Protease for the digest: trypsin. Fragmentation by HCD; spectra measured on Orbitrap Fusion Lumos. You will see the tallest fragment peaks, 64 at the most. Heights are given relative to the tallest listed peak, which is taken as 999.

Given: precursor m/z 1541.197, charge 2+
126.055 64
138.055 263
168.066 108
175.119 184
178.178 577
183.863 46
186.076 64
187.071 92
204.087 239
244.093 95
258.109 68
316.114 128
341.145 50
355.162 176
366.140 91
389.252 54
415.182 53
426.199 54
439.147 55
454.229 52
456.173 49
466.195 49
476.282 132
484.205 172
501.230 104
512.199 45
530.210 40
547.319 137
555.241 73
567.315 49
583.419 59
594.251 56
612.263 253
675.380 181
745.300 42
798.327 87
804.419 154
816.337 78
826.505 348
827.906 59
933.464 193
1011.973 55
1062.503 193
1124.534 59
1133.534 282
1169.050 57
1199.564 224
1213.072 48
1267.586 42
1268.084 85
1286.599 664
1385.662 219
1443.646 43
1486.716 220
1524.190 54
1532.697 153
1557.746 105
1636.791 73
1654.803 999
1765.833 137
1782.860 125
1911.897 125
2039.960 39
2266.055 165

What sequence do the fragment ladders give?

Precursor neutral mass is 3080.379 Da (m/z 1541.197, charge state 2+).

y ions, from the C-terminus, starting at water plus a proton (19.018):
y1 175.119: +156.101 = R
y3 389.252: +214.133 = a gap that may be L/I + T (this step gives no order)
y4 476.282: +87.030 = S
y5 547.319: +71.037 = A
y6 675.380: +128.061 = Q
y7 804.419: +129.039 = E
y8 933.464: +129.045 = E
y9 1062.503: +129.039 = E
y10 1199.564: +137.061 = H
y11 1286.599: +87.035 = S
y12 1385.662: +99.063 = V
y13 1486.716: +101.054 = T
y14 1557.746: +71.030 = A
y15 1654.803: +97.057 = P
y16 1782.860: +128.057 = Q
y17 1911.897: +129.037 = E
y18 2039.960: +128.063 = Q
y20 2266.055: +226.095 = a gap that may be E + P (this step gives no order)
MH+ - last y ion: 815.33 = unidentified residues

The b series goes from the N-terminus, and its starting value is a proton (1.007):
b(n) 187.071: +186.064 = a gap that may be W, or A + D, or E + G (this step gives no order)
b(n) 316.114: +129.043 = E
b(n) 415.182: +99.068 = V
b(n) 530.210: +115.028 = D
b(n) 745.300: +215.090 = a gap that may be N + T, or Q + S (this step gives no order)
b(n) 816.337: +71.037 = A

Sequence with mass gaps: {186.064}EVD{215.090}A{226.095}QEQPATVSHEEEQAS{214.133}R.

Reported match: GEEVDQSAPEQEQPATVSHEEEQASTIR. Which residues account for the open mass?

186.064: GE, 186.064 by calculation
215.090: QS, 215.091 by calculation
226.095: PE, 226.095 by calculation
214.133: TI, 214.132 by calculation
The whole peptide comes to 3080.381 Da, against 3080.379 measured.

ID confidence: almost certain
Explained peaks:
1654.80 → y(15)+
1286.60 → y(11)+
1133.53 → y(20)++
612.26 → internal PEQEQ
1199.56 → y(10)+
1486.72 → y(13)+
1385.66 → y(12)+
933.46 → y(8)+
1062.50 → y(9)+
175.12 → y(1)+
675.38 → y(6)+
355.16 → internal PEQ
484.21 → internal PEQE
2266.06 → y(20)+
804.42 → y(7)+
1532.70 → precursor-NH3++
547.32 → y(5)+
1765.83 → y(16)-NH3+
476.28 → y(4)+
316.11 → b(3)+
1911.90 → y(17)+
1782.86 → y(16)+
1557.75 → y(14)+
244.09 → internal DQ
187.07 → b(2)+
798.33 → b(8)-H2O+
1268.08 → y(23)-NH3++
816.34 → b(8)+
1636.79 → y(15)-H2O+
258.11 → internal EQ
1124.53 → y(20)-H2O++
827.91 → y(15)++
1169.05 → y(21)++
1011.97 → y(18)-NH3++
389.25 → y(3)+
426.20 → internal APEQ
415.18 → b(4)+
512.20 → b(5)-H2O+
745.30 → b(7)+
1267.59 → y(23)-H2O++
530.21 → b(5)+
2039.96 → y(18)+